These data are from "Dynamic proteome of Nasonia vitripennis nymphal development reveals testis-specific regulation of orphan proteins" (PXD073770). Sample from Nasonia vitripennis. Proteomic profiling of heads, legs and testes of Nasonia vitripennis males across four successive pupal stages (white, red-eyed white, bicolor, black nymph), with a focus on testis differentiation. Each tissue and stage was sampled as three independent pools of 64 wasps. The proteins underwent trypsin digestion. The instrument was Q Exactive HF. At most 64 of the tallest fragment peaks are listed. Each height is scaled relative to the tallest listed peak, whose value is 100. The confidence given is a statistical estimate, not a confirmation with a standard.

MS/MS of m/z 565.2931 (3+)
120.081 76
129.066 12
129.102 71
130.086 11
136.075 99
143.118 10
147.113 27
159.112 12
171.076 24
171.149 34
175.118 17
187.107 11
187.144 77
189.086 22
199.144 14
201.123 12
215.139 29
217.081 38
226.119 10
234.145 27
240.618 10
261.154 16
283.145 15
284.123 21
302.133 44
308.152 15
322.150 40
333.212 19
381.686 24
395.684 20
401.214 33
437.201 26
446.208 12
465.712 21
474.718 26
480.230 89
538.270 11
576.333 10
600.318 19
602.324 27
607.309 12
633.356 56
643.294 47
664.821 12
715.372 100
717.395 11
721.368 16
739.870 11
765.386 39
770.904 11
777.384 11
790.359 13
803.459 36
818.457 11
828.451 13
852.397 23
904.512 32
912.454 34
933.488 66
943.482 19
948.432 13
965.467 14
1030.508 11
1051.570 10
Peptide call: ARDHYFTGLGSGVVSK
Probability: 0.99
Close rivals: none close
Modifications: none | Chemical formula: C75H116N22O23 | Theoretical neutral mass: 1692.8584 Da | Share of listed intensity explained: 49% | Backbone bonds with an ion: 10 of 15 | Protein match: Ig-like domain-containing protein (A0A7M7GIZ4) | Species: Nasonia vitripennis | Measured neutral mass: 1692.857 Da | Stretches of unproven order: A1-H4, S11-V13
Fragment ions:
147.113  y1+
234.145  y2+
333.212  y3+
576.333  y6+
633.356  y7+
803.459  y9+
904.512  y10+
1051.570  y11+
480.230  b4+
240.618  b4++
643.294  b5+
322.150  b5++
790.359  b6+
395.684  b6++
446.208  b7++
948.432  b8+
474.718  b8++
129.102  y1-H2O+
130.086  y1-NH3+
437.201  b7-H2O++
465.712  b8-H2O++
159.112  internal VS-CO
171.149  internal VV-CO
187.107  internal VS
199.144  internal VV
120.081  immonium F
136.075  immonium Y